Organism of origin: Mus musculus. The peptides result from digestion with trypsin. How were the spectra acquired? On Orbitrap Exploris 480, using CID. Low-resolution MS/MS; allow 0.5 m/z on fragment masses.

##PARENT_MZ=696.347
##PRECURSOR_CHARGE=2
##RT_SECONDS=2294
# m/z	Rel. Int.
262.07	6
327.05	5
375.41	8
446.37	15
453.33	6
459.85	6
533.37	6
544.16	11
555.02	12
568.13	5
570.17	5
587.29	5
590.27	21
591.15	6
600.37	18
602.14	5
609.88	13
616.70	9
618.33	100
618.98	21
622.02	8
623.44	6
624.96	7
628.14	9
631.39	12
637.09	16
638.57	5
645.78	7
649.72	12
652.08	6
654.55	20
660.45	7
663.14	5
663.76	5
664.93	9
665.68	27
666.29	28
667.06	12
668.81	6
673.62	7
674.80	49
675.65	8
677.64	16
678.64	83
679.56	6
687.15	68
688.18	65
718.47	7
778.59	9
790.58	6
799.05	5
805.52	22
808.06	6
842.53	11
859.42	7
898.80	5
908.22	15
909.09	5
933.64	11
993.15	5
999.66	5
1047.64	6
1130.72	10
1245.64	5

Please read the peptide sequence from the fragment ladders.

The precursor has m/z 696.347 and charge 2+, which gives a neutral mass of 1390.679 Da.

Reading from the C-terminal end, the y series starts at water plus a proton (19.018):
y ion 375.41: +356.39 = a gap of unknown composition
y ion 446.37: +70.96 = A
y ion 533.37: +87.00 = S
y ion 590.27: +56.90 = G
y ion 718.47: +128.20 = K/Q
y ion 805.52: +87.05 = S
y ion 933.64: +128.12 = K/Q
y ion 1047.64: +114.00 = N
Whole peptide (MH+) minus the last y ion: 344.05 = a gap of unknown composition

Reading from the N-terminal end, the b series starts at a proton (1.007):
b ion 587.29: +586.28 = a gap of unknown composition
b ion 859.42: +272.13 = a gap of unknown composition
b ion 1130.72: +271.30 = a gap that could be D + R
b ion 1245.64: +114.92 = D
Interval from the last b ion to the full peptide (MH+ less H2O): 128.04 = K/Q

Between the cleavages of b 1130.72 and y 375.41, by the precursor mass: 113.44 = L/I

Combined: <gap 344.05>N(K/Q)S(K/Q)GSALD(K/Q). These steps give only the mass of each gap. L = Leu or Ile.

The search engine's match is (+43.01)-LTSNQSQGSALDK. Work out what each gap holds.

(+43.01)-LTS accounts for the 344.05 gap (calc. 344.170).
Peptide mass: 1390.669 Da (calculated).

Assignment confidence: 0.85
Ions assigned: 618.33 is y12^2 | 687.15 is parent-H2O^2 | 805.52 is y8 | 590.27 is y6 | 446.37 is y4 | 842.53 is b8-NH3 | 933.64 is y9 | 1130.72 is b11 | 375.41 is y3 | 859.42 is b8 | 718.47 is y7 | 591.15 is y6 iso1 | 1047.64 is y10 | 533.37 is y5 | 587.29 is b5 | 568.13 is y11^2 | 1245.64 is b12 | 999.66 is b10-H2O